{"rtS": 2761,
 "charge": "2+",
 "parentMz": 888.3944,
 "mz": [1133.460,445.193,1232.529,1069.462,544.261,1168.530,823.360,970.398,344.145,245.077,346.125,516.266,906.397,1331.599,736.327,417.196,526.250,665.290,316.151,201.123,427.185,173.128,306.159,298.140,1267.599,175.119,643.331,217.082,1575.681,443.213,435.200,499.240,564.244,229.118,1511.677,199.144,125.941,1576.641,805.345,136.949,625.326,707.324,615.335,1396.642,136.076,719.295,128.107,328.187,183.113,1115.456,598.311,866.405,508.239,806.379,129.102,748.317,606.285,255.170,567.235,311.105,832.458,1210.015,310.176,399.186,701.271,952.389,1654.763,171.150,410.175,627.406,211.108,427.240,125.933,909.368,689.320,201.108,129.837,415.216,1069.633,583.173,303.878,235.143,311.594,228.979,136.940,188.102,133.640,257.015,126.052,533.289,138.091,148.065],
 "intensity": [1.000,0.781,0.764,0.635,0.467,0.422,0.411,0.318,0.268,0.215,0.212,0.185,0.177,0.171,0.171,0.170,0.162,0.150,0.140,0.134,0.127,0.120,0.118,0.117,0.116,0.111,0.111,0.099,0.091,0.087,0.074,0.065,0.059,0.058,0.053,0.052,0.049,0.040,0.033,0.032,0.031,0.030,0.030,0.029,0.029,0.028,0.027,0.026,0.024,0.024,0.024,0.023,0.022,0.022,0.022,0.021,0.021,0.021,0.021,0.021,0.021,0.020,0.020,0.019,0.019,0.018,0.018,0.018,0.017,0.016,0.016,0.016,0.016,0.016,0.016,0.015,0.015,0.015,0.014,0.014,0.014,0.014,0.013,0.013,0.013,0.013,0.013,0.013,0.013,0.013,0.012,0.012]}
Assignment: VTDEVVYM(+15.99)SATEEMR
Est. probability: 0.99
PTMs: oxidation on M8
Calculated monoisotopic mass: 1774.7754 Da
Precursor error: -0.6 ppm
Explained intensity: 91%
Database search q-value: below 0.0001
Protein: DNA-directed RNA polymerase subunit beta (rpoB, A1B015)
Protein positions: 623-637
Measured neutral mass: 1774.774 Da
Residues the ladder does not order: V1-T2
Fragment ions: [(136.076, "Y immonium"), (171.150, "VV-CO internal"), (173.128, "a2"), (175.119, "y1"), (183.113, "b2-H2O"), (199.144, "VV internal"), (201.123, "b2"), (211.108, "EV-H2O internal"), (217.082, "TD internal"), (229.118, "EV internal"), (245.077, "DE internal"), (298.140, "b3-H2O"), (306.159, "y2"), (310.176, "EVV-H2O internal"), (311.105, "YM(+15.99) internal"), (316.151, "b3"), (328.187, "EVV internal"), (344.145, "DEV internal"), (346.125, "TDE internal"), (410.175, "VYM(+15.99) internal"), (417.196, "y3-H2O"), (427.185, "b4-H2O"), (435.200, "y3"), (443.213, "DEVV internal"), (445.193, "b4"), (516.266, "a5"), (526.250, "b5-H2O"), (544.261, "b5"), (564.244, "y4"), (567.235, "y9^2"), (615.335, "a6"), (625.326, "b6-H2O"), (643.331, "b6"), (665.290, "y5"), (719.295, "y6-NH3"), (736.327, "y6"), (805.345, "y7-H2O"), (823.360, "y7"), (906.397, "y8-CH4SO"), (952.389, "y8-H2O"), (970.398, "y8"), (1069.462, "y9-CH4SO"), (1115.456, "y9-H2O"), (1133.460, "y9"), (1168.530, "y10-CH4SO"), (1232.529, "y10"), (1267.599, "y11-CH4SO"), (1331.599, "y11"), (1396.642, "y12-CH4SO"), (1511.677, "y13-CH4SO"), (1575.681, "y13")]

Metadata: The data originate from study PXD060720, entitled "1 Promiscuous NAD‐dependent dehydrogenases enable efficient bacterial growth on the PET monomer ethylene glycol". The sample analysed here came from Paracoccus denitrificans SD1. The sample: material: cells. Proteolysis was carried out with trypsin. MS2 spectra: HCD, acquired on Orbitrap Exploris 480.